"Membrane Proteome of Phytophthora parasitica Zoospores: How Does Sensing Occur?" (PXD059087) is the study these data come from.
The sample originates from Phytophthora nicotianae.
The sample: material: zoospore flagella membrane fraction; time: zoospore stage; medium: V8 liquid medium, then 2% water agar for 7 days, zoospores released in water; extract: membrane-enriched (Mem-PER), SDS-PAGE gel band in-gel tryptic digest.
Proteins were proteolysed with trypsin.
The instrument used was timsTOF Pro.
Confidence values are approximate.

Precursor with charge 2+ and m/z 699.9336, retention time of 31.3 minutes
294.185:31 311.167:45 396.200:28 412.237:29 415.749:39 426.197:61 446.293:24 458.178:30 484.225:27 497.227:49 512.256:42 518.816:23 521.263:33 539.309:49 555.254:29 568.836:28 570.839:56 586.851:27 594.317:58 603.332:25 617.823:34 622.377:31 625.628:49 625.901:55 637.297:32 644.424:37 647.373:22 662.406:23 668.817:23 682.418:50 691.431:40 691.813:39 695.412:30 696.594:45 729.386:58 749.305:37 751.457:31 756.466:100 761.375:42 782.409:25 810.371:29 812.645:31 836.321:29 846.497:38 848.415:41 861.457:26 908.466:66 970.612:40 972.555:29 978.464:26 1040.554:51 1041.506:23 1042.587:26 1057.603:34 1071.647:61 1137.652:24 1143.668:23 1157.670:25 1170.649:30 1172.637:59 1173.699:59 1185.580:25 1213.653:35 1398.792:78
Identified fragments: y7 (756.466), y10 (1071.647), y11²⁺ (586.851)
Peptide call: ILTTTLNPVVLSK (high, 90%)
PTMs: none
Formula: C64H115N15O19
Calculated monoisotopic mass: 1397.8494 Da
Precursor error: +2.3 ppm
Intensity explained: 8%
Residues whose order the peaks leave open: T4-L6, N7-K13